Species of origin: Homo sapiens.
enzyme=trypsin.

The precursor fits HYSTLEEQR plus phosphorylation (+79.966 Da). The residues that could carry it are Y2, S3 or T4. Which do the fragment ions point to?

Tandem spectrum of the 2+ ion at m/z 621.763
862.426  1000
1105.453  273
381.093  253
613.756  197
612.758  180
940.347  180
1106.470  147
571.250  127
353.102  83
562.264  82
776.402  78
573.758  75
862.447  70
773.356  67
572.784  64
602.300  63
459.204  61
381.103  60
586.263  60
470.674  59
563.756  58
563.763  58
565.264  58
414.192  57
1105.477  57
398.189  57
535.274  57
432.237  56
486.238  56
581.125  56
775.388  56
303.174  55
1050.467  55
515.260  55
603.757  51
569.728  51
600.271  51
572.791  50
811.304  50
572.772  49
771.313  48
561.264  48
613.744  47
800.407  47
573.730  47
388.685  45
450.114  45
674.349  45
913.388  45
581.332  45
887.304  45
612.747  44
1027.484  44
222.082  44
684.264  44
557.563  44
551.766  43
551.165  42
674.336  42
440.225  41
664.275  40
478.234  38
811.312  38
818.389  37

Site assignment: Y2 (HY(+79.97)STLEEQR). The modification must be on Y2, not on S3, to fit b2 at 381.093 and y7 at 862.426. The signal assigned to b2 at 381.093, y6 at 775.388 and y7 at 862.426 is compatible with Y2 and not with T4.

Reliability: high
Matched peaks:
303.174 → y2
353.102 → a2
381.093 → b2
450.114 → b3-H2O
470.674 → b7^2+
551.165 → b4-H2O
561.264 → y4
572.772 → precursor-H3PO4^2+
612.758 → precursor-H2O^2+
674.349 → y5
775.388 → y6
811.304 → b6
862.426 → y7
940.347 → b7
1105.453 → y8